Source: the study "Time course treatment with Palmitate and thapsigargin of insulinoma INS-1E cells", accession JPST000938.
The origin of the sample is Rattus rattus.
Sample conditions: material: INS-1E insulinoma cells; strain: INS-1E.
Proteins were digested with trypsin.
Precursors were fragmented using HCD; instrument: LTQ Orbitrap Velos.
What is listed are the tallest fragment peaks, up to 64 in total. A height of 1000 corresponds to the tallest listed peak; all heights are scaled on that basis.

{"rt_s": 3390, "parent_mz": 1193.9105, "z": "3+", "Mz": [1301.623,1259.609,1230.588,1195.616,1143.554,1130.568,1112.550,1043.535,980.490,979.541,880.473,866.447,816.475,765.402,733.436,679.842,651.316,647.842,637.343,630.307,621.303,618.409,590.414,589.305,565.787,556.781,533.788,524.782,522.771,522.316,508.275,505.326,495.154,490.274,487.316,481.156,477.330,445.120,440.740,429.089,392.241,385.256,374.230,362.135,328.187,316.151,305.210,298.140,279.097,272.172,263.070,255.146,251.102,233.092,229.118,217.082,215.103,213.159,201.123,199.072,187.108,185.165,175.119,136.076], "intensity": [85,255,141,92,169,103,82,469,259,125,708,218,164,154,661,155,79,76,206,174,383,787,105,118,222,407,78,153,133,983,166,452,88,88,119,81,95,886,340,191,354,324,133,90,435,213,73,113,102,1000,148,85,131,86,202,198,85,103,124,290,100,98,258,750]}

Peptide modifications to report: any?
Yes, specifically an iTRAQ 8-plex tag on the N-terminus and oxidation on M5.

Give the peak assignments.
175.119 (y1) | 272.172 (y2) | 385.256 (y3) | 522.316 (y4) | 637.343 (y5) | 765.402 (y6) | 866.447 (y7) | 980.490 (y8) | 1143.554 (y9) | 1230.588 (y10) | 1301.623 (y11) | 651.316 (y11++) | 392.241 (b1) | 505.326 (b2) | 618.409 (b3) | 733.436 (b4) | 880.473 (b5) | 1043.535 (b6) | 1130.568 (b7) | 1259.609 (b8) | 255.146 (y2-NH3) | 487.316 (b2-H2O) | 816.475 (b5-CH4SO) | 979.541 (b6-CH4SO) | 1112.550 (b7-H2O) | 1195.616 (b8-CH4SO) | 477.330 (a2) | 590.414 (a3) | 185.165 (int VL-CO) | 187.108 (int DV-CO) | 199.072 (int SE-H2O) | 201.123 (int LS) | 213.159 (int VL) | 215.103 (int DV) | 217.082 (int SE) | 229.118 (int ID) | 233.092 (int YS-H2O) | 251.102 (int YS) | 263.070 (int DM[+15.9949]) | 279.097 (int DY) | 298.140 (int SEV-H2O) | 316.151 (int SEV) | 328.187 (int VLD) | 481.156 (int SDYD) | 136.076 (immonium Y) | 305.210 (tag ion)

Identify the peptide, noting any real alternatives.
- [+304.2054]-SLIDM[+15.9949]YSEVLDVLSDYDASYNTQDHLPR [0.99]

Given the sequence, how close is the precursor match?
The error is +1.9 ppm, given a calculated m/z of 1193.9083.

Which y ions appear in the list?
y1, y2, y3, y4, y5, y6, y7, y8, y9, y10 and y11.

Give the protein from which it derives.
Dynamin-like GTPase OPA1, mitochondrial (Opa1, Q2TA68, Rattus norvegicus), residues 263 to 290.

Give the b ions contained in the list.
b1, b2, b3, b4, b5, b6, b7 and b8.